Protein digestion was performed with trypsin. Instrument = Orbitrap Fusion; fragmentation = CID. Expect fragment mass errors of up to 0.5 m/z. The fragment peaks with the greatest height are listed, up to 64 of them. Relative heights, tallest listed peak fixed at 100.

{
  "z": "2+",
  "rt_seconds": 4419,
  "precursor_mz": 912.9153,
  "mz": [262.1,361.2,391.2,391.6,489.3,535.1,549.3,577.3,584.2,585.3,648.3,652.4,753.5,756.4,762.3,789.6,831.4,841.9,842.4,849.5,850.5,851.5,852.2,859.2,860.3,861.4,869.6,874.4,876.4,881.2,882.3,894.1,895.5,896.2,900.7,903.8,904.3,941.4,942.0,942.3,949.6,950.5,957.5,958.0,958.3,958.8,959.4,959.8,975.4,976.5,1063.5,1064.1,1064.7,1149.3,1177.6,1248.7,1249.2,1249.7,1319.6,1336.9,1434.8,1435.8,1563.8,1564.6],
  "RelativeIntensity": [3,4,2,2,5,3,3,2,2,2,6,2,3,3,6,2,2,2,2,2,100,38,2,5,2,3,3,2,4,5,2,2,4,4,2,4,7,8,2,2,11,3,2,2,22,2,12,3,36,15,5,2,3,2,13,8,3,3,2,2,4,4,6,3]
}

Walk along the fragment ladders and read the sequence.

The precursor at m/z 912.9153, charge 2+, has a neutral mass of 1823.816 Da.

y ions, from the C-terminus, starting at water plus a proton (19.018):
y? 361.2: +342.2 = a gap that fits R + W (order open)
y? 489.3: +128.1 = K/Q
y? 652.4: +163.1 = Y
y? 753.5: +101.1 = T
y? 850.5: +97.0 = P
y? 949.6: +99.1 = V
y? 1063.5: +113.9 = N
y? 1177.6: +114.1 = N
y? 1248.7: +71.1 = A
y? 1434.8: +186.1 = W
Whole peptide (MH+) minus the last y ion: 390.0 = a gap, not read here

Starting from a proton (1.007), the b series reads from the N-terminus:
b2 262.1: +261.1 = a gap that fits C(+57.02) + T, or F + N, or M(+15.99) + N (order open)
b3 391.2: +129.1 = E
b4 577.3: +186.1 = W
b5 648.3: +71.0 = A
b6 762.3: +114.0 = N
b7 876.4: +114.1 = N
b8 975.4: +99.0 = V

The steps fix <gap 261.1>EWANNVPTY(K/Q)<gap 342.2>, where a mass stands for residues that they leave open.

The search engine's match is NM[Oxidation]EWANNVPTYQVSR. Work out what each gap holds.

- NM[Oxidation]: calculated 261.078, observed 261.1
- VSR: calculated 342.202, observed 342.2
The peptide's calculated mass is 1823.826 Da.

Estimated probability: 0.99
Labelled peaks:
m/z 262.1: b2+
m/z 361.2: y3+
m/z 391.2: b3+
m/z 489.3: y4+
m/z 549.3: a4+
m/z 577.3: b4+
m/z 648.3: b5+
m/z 652.4: y5+
m/z 753.5: y6+
m/z 762.3: b6+
m/z 850.5: y7+
m/z 851.5: y7+ isotope
m/z 859.2: b7-NH3+
m/z 860.3: b7-NH3+ isotope
m/z 876.4: b7+
m/z 949.6: y8+
m/z 950.5: y8+ isotope
m/z 957.5: b8-H2O+
m/z 958.3: b8-NH3+
m/z 975.4: b8+
m/z 976.5: b8+ isotope
m/z 1063.5: y9+
m/z 1177.6: y10+
m/z 1248.7: y11+
m/z 1319.6: b11-NH3+
m/z 1434.8: y12+